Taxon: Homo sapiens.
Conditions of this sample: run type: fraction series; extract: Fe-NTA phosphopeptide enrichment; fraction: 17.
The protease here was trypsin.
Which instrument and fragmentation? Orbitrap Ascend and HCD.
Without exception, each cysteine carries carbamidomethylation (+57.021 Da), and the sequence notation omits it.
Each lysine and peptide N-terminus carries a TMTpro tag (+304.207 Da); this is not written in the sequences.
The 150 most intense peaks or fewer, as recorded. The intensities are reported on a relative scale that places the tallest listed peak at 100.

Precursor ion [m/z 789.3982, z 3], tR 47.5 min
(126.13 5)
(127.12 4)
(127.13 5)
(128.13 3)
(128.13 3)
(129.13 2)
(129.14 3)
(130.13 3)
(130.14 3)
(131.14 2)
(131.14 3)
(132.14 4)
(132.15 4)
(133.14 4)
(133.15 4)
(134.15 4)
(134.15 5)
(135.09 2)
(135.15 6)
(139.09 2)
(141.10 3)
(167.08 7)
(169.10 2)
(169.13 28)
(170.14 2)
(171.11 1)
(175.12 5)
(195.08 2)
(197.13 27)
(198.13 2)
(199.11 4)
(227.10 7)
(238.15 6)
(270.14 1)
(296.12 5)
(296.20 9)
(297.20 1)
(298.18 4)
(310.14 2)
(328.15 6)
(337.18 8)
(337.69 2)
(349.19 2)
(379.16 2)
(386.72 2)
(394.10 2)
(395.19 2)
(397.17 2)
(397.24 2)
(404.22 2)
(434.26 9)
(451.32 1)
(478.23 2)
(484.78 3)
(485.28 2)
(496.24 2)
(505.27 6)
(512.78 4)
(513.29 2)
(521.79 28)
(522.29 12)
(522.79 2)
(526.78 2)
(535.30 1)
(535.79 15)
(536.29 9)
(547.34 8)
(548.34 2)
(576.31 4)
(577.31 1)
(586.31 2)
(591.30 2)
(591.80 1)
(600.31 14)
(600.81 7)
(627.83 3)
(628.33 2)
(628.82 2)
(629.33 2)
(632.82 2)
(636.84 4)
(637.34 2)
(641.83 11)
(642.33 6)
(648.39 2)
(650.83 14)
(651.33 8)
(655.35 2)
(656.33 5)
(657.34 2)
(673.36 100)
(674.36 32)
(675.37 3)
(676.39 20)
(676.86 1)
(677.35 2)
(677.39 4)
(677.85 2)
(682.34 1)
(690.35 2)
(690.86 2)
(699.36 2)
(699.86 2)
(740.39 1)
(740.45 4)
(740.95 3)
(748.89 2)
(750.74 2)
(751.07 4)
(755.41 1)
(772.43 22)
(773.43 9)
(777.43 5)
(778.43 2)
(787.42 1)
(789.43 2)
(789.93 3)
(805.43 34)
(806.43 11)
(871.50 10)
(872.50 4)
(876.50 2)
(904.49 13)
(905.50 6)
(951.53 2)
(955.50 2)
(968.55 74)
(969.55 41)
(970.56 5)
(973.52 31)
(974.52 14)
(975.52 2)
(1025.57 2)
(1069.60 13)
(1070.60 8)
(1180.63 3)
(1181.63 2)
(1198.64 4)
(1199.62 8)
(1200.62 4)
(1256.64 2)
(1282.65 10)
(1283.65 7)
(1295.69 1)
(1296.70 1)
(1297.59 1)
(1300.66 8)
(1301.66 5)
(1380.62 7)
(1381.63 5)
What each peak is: [(175.12, "y1"), (404.22, "y3"), (505.27, "y4"), (576.31, "y5"), (673.36, "y6"), (337.18, "y6++"), (772.43, "y7"), (386.72, "y7++"), (871.50, "y8"), (968.55, "y9"), (484.78, "y9++"), (1069.60, "y10"), (535.30, "y10++"), (1198.64, "y11"), (1295.69, "y12"), (434.26, "b1"), (547.34, "b2"), (676.39, "b3"), (805.43, "b4"), (904.49, "b5"), (1297.59, "b8"), (655.35, "y6-H2O"), (656.33, "y6-NH3"), (755.41, "y7-NH3"), (951.53, "y9-NH3"), (1180.63, "y11-H2O"), (787.42, "b4-H2O"), (973.52, "b6-H3PO4"), (1199.62, "b8-H3PO4"), (1300.66, "b9-H3PO4"), (1380.62, "b9-H2O"), (648.39, "a3"), (777.43, "a4"), (876.50, "a5"), (141.10, "int(PA-CO)"), (169.10, "int(PA)"), (169.13, "int(PV-CO)"), (171.11, "int(TP-CO)"), (197.13, "int(PV)"), (199.11, "int(TP)"), (227.10, "int(PE)"), (270.14, "int(PAT)"), (296.20, "int(PVV)"), (298.18, "int(TPV)"), (310.14, "int(PET-H2O)"), (328.15, "int(PET)"), (394.10, "int(S(+79.97)PE)"), (397.24, "int(TPVV)"), (126.13, "tag reporter"), (127.12, "tag reporter"), (127.13, "tag reporter"), (128.13, "tag reporter"), (128.13, "tag reporter"), (129.13, "tag reporter"), (129.14, "tag reporter"), (130.13, "tag reporter"), (130.14, "tag reporter"), (131.14, "tag reporter"), (131.14, "tag reporter"), (132.14, "tag reporter"), (132.15, "tag reporter"), (133.14, "tag reporter"), (133.15, "tag reporter"), (134.15, "tag reporter"), (134.15, "tag reporter"), (135.15, "tag reporter"), (170.14, "int(PV-CO) isotope"), (198.13, "int(PV) isotope"), (297.20, "int(PVV) isotope"), (337.69, "y6++ isotope"), (485.28, "y9++ isotope"), (548.34, "b2 isotope"), (577.31, "y5 isotope"), (657.34, "y6-NH3 isotope"), (674.36, "y6 isotope"), (675.37, "y6 2nd isotope"), (677.39, "b3 isotope"), (773.43, "y7 isotope"), (778.43, "a4 isotope"), (806.43, "b4 isotope"), (872.50, "y8 isotope"), (905.50, "b5 isotope"), (969.55, "y9 isotope"), (970.56, "y9 2nd isotope"), (974.52, "b6-H3PO4 isotope"), (975.52, "b6-H3PO4 2nd isotope"), (1070.60, "y10 isotope"), (1181.63, "y11-H2O isotope"), (1200.62, "b8-H3PO4 isotope"), (1296.70, "y12 isotope"), (1301.66, "b9-H3PO4 isotope"), (1381.63, "b9-H2O isotope")]
Shortlist: {"ELEEVS(+79.97)PETPVVPATTQR": "confident, 99%"}
Theoretical neutral mass: 2365.1739 Da; Share of listed intensity explained: 75%; Cleavages seen: 16 of 17; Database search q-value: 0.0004; Source protein: Plectin (PLEC, Q15149); Protein positions: 144-161; Organism: Homo sapiens; Neutral mass: 2365.173 Da; Stretches of unproven order: T16-Q17